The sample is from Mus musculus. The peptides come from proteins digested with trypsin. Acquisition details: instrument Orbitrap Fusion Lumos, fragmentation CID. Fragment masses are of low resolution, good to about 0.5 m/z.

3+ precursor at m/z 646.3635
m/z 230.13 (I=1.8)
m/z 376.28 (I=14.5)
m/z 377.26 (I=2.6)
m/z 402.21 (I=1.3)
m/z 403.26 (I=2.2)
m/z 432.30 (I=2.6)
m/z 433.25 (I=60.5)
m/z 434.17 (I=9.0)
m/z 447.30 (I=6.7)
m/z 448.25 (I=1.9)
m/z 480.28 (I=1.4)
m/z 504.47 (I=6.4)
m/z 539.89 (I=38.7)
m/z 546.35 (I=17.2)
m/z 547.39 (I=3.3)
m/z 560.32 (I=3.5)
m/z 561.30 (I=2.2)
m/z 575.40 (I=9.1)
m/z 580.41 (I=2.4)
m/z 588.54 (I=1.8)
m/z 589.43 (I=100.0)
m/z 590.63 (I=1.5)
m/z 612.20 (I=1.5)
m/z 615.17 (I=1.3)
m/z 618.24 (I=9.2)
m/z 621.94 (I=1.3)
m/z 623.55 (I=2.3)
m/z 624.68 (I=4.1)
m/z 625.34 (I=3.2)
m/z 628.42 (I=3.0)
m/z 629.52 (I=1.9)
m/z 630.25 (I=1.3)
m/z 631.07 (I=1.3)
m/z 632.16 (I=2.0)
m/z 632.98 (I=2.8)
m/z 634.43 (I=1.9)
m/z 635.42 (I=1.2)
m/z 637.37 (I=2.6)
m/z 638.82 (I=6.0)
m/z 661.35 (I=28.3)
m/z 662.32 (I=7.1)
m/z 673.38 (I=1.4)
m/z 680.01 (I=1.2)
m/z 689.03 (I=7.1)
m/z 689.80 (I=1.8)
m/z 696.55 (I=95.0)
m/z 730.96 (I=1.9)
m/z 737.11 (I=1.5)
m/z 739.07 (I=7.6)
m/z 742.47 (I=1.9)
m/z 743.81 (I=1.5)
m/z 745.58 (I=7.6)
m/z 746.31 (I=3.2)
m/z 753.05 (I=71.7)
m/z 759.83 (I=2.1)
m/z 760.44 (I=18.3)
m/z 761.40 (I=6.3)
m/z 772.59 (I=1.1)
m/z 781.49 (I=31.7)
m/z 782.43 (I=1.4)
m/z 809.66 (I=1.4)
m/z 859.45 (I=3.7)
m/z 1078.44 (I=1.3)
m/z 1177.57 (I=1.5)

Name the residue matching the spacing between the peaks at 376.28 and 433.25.
The match is glycine (G): gap 56.97, residue mass 57.02.

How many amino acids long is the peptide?
Its length is 14 residues.

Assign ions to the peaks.
376.28 y1 +K[TMT6plex], 433.25 y2 +G, 546.35 y3 +L, 661.35 y4 +D, 760.44 y5 +V, 859.45 y6 +V, 504.47 b7^2+, 539.89 b8^2+ +A, 1177.57 b9 +V, 589.43 b9^2+, 638.82 b10^2+ +V, 696.55 b11^2+ +D, 753.05 b12^2+ +L, 781.49 b13^2+ +G, 580.41 b9-H2O^2+, 377.26 y1 13C, 434.17 y2 13C, 547.39 y3 13C, 662.32 y4 13C, 761.40 y5 13C

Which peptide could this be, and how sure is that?
[TMT6plex]-LHGPDEEAVVDLGK[TMT6plex]
Confidence: confident